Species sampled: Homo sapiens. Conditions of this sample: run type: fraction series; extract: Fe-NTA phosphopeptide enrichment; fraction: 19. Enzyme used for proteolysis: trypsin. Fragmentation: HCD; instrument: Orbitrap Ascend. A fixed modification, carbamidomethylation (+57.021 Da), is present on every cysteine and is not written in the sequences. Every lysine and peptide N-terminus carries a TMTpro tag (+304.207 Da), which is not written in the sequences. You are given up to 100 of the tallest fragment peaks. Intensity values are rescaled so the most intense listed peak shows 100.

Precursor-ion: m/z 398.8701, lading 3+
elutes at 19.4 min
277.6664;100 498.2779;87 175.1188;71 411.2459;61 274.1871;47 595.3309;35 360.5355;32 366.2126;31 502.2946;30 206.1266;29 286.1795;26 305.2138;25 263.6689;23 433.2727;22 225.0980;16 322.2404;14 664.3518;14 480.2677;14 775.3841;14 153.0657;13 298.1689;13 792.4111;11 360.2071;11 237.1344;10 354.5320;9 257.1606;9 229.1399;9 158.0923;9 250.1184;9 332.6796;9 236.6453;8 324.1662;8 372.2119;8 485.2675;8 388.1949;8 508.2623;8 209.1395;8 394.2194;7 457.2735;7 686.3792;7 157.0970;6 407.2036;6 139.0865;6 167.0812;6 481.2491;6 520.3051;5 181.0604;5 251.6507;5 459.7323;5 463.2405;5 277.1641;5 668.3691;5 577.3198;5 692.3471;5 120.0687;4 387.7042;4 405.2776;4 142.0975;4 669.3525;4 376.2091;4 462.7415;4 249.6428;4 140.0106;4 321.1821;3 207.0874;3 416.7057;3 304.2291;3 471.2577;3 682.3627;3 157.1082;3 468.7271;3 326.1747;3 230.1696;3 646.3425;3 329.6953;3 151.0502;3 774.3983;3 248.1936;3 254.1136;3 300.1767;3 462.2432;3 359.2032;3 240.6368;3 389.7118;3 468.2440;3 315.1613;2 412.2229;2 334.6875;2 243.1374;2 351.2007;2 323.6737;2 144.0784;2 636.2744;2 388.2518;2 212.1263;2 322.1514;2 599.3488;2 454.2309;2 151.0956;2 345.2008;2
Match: QS[Phospho]PSHVR - 99%
PTMs: phosphorylation on S2 | Calculated monoisotopic mass: 1193.5879 Da | Precursor mass error: +0.5 ppm | Bonds covered: 6 of 6 | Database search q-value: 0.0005 | Taxon: Homo sapiens | Order not fixed by the main ion series: none
Annotation:
498.2779: y4+
175.1188: y1+
411.2459: y3+
274.1871: y2+
595.3309: y5+
366.2126: precursor-H3PO4+++
502.2946: b2-H3PO4+
206.1266: y3++
305.2138: whole tag
433.2727: b1+
225.0980: internal-SH
664.3518: y6-H3PO4+
480.2677: y4-H2O+
298.1689: y5++
237.1344: internal-HV
257.1606: y2-NH3+
158.0923: y1-NH3+
332.6796: y6-H3PO4++
324.1662: internal-SHV
209.1395: internal-HV-CO
394.2194: y3-NH3+
686.3792: b4-H3PO4+
481.2491: y4-NH3+
577.3198: y5-H2O+
405.2776: a1+
249.6428: y4++
207.0874: internal-SH-H2O
157.1082: y1-H2O+
240.6368: y4-H2O++
412.2229: b5-H3PO4++
322.1514: internal-PSH
599.3488: b3-H3PO4+